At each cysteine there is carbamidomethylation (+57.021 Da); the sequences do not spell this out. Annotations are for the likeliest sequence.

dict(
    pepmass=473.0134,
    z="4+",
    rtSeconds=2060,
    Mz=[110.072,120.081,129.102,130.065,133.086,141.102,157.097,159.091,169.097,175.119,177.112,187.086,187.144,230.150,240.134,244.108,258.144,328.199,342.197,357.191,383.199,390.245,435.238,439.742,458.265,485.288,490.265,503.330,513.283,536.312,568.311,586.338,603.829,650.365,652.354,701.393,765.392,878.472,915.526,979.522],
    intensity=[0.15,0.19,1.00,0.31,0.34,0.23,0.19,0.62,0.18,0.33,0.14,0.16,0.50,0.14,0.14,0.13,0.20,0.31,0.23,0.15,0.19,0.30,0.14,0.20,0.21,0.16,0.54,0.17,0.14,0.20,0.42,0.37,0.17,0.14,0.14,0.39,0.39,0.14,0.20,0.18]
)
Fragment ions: y1 (175.119), y3 (390.245), y4 (503.330), y5 (650.365), y6 (765.392), y6++ (383.199), y7 (878.472), y7++ (439.742), y8 (979.522), y8++ (490.265), y10++ (568.311), y11++ (603.829), y12++ (652.354), y12+++ (435.238), b2 (230.150), b5 (586.338), b6++ (342.197), y6-CH4SO (701.393), y8-CH4SO (915.526), y8-CH4SO++ (458.265), y10-CH4SO++ (536.312), int GV-CO (129.102), int PA-CO (141.102), int GV (157.097), int PA (169.097), int GVT-H2O (240.134), int GW (244.108), int GVT (258.144), int LGW (357.191), int KLGW (485.288), imm. W (159.091)
ID: TKLGWPAGVTLDM[Oxidation]ISKR (confidence 99%)
Molecular formula: C84H141N23O24S
Monoisotopic mass: 1888.0241 Da
Error: +0.2 ppm
Explained intensity: 79%
Protein match: Low-density lipoprotein receptor-related protein 2 (LRP2, P98164)
Protein positions: 554-570
Measured neutral mass: 1888.024 Da
Order not shown by the fragments: T1-K2, L3-W5, G8-V9, S15-K16

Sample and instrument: Organism of origin: Homo sapiens. Sample details: material: urine; clinical group: healthy; extract: protein fraction (ultrafiltration retentate, digested); fraction: fraction 7-9; method: LC-MS/MS, Q Exactive. Fragmentation mode: HCD.